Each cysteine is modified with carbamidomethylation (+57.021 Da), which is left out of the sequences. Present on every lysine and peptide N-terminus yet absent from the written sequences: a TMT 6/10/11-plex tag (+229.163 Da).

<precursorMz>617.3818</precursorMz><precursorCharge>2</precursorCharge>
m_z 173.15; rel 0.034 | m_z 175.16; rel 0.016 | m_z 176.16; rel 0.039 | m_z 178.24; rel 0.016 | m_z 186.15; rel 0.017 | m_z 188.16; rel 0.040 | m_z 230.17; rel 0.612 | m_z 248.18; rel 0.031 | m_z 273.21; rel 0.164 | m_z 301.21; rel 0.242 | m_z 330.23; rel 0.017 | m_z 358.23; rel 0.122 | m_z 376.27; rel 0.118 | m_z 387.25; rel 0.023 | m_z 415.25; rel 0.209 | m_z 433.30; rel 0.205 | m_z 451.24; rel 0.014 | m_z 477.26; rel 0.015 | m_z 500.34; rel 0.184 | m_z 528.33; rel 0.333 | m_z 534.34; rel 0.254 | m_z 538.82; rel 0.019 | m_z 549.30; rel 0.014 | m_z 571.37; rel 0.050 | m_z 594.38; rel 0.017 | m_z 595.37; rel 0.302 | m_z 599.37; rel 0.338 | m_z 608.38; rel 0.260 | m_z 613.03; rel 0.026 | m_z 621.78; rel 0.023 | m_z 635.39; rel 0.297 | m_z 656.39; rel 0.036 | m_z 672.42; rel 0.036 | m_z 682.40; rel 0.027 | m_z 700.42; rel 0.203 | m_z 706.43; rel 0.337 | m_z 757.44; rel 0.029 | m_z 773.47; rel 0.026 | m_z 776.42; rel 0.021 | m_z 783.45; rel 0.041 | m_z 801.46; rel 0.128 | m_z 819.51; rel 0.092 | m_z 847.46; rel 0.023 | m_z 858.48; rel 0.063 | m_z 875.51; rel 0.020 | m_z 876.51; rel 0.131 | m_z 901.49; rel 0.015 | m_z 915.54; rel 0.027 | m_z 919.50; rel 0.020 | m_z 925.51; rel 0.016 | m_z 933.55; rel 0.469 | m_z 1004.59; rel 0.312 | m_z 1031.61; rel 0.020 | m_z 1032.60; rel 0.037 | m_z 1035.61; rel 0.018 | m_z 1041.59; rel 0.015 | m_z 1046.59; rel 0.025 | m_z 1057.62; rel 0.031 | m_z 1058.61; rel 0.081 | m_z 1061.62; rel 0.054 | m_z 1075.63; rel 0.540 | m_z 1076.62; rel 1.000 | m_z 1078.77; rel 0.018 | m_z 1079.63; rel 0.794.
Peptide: AGGLATTGK
Confidence in the match: secure, 99%
Runners-up: none in contention
Mods: only the fixed ones
Chemical formula: C48[13C]8H98N12[15N]2O16
Explained intensity: 56%
Cleavages seen: 8 of 8
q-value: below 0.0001
Residues the ladder does not order: none
Peaks accounted for:
m/z 230.17: tag ion
m/z 273.21: a1
m/z 301.21: b1
m/z 330.23: a2
m/z 358.23: b2
m/z 376.27: y1
m/z 387.25: a3
m/z 415.25: b3
m/z 433.30: y2
m/z 500.34: a4
m/z 528.33: b4
m/z 534.34: y3
m/z 571.37: a5
m/z 599.37: b5
m/z 608.38: prec-H2O 2+
m/z 635.39: y4
m/z 672.42: a6
m/z 682.40: b6-H2O
m/z 700.42: b6
m/z 706.43: y5
m/z 773.47: a7
m/z 783.45: b7-H2O
m/z 801.46: b7
m/z 819.51: y6
m/z 858.48: b8
m/z 915.54: y8-H2O
m/z 933.55: y8

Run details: The sample originates from Felis catus. Conditions of this sample: material: kidney cortex. The peptides result from digestion with trypsin. Instrument used: Orbitrap Fusion Lumos.